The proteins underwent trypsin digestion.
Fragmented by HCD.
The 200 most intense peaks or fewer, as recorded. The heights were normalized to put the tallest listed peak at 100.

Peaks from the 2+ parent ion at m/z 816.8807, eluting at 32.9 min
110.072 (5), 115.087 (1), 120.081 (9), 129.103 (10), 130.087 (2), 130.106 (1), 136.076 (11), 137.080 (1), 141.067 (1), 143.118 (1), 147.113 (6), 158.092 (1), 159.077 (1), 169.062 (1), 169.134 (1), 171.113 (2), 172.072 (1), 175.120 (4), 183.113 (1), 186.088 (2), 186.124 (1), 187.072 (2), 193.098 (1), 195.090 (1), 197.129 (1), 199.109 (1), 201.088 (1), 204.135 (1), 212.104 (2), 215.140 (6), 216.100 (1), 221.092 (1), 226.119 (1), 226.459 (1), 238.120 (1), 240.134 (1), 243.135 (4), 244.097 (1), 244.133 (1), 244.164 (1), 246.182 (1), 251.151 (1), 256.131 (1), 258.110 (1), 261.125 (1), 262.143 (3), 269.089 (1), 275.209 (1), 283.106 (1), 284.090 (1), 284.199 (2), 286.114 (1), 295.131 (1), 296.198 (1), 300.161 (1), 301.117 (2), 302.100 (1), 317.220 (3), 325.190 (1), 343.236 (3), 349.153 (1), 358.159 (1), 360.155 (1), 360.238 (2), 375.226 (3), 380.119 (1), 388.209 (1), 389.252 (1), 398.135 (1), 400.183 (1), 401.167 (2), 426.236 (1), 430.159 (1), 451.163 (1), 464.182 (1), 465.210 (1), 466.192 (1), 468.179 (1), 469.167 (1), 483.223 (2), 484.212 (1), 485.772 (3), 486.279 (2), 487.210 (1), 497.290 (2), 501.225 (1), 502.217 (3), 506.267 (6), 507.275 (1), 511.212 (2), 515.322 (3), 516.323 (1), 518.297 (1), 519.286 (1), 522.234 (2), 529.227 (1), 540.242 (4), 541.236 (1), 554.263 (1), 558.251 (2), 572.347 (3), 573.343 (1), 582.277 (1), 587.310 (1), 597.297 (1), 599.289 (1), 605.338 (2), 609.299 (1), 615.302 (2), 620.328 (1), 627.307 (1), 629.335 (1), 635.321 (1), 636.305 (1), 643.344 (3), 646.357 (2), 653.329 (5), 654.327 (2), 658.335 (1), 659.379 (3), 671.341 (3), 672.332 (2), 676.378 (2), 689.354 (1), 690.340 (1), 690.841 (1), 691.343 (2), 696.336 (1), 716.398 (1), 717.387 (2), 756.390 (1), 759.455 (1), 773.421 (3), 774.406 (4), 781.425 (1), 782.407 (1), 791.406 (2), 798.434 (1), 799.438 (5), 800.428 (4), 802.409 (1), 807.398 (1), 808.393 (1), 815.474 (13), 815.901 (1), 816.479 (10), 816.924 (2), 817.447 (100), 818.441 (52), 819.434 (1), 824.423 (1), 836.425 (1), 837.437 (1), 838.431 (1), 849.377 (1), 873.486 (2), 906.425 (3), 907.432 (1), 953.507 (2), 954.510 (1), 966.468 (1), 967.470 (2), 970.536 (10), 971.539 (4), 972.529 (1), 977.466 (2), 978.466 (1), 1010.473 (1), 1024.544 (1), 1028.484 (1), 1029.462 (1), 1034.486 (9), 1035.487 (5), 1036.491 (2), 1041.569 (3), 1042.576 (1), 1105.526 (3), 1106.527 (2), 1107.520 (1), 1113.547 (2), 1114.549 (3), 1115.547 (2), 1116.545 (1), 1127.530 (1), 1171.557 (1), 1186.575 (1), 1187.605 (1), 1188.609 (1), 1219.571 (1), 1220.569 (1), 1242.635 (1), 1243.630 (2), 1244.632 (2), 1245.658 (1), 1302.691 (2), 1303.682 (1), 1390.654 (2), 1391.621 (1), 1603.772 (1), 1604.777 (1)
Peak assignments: 147.113 [y1] | 262.143 [y2] | 375.226 [y3] | 506.267 [y4] | 605.338 [y5] | 676.378 [y6] | 791.406 [y7] | 906.425 [y8] | 977.466 [y9] | 1034.486 [y10] | 1105.526 [y11] | 1219.571 [y12] | 1390.654 [y14] | 243.135 [b2] | 300.161 [b3] | 599.289 [b6] | 129.103 [y1-H2O] | 130.087 [y1-NH3] | 244.133 [y2-H2O] | 511.212 [b5-NH3] | 215.140 [a2] | 244.097 [GAD internal] | 283.106 [EGN-H2O internal] | 286.114 [GNN internal] | 301.117 [EGN internal] | 302.100 [ADD internal] | 401.167 [DDAV internal] | 130.106 [y1-H2O+i] | 507.275 [y4+i] | 907.432 [y8+i] | 978.466 [y9+i] | 1035.487 [y10+i] | 1036.491 [y10+2i] | 1106.527 [y11+i] | 1220.569 [y12+i]
Proposed sequence: IEGNNAGADDAVMLDK, confident
Mods: none; Theoretical neutral mass: 1631.7461 Da; Explained intensity: 17%; Backbone bonds with an ion: 14 of 15; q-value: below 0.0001; Residues the ladder does not order: I1-E2